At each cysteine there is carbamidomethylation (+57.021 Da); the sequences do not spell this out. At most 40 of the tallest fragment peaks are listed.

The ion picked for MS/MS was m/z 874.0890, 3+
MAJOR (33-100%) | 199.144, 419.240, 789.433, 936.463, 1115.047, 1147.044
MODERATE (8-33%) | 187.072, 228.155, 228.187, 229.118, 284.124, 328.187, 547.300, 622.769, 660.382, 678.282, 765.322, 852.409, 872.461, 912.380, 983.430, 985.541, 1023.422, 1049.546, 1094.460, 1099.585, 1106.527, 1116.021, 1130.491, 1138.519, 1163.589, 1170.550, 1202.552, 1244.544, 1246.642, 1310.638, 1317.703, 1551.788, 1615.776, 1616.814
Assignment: VVEPGEQEHSFAFNIM[Oxidation]EIQPFR
P(correct): 0.99
Mass error: +0.9 ppm; Share of listed intensity explained: 71%; Bonds covered: 9 of 21; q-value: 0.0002; Organism: Homo sapiens; Measured neutral mass: 2619.245 Da
Peaks accounted for:
m/z 187.072: int. GE
m/z 199.144: b2
m/z 229.118: int. VE
m/z 284.124: int. EPG
m/z 328.187: b3
m/z 419.240: y3
m/z 547.300: y4
m/z 660.382: y5
m/z 678.282: int. PGEQEH
m/z 789.433: y6
m/z 872.461: y7-CH4SO
m/z 936.463: y7
m/z 985.541: y8-CH4SO
m/z 1049.546: y8
m/z 1099.585: y9-CH4SO
m/z 1115.047: y19-CH4SO 2+
m/z 1138.519: y19-NH3 2+
m/z 1147.044: y19 2+
m/z 1163.589: y9
m/z 1202.552: y20-H2O 2+
m/z 1310.638: parent 2+
m/z 1317.703: y11-CH4SO
m/z 1551.788: y13-CH4SO

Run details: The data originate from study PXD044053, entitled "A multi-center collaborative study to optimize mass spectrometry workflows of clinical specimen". The biological source of the sample is Homo sapiens. The protease used was trypsin. Spectra were acquired by HCD fragmentation.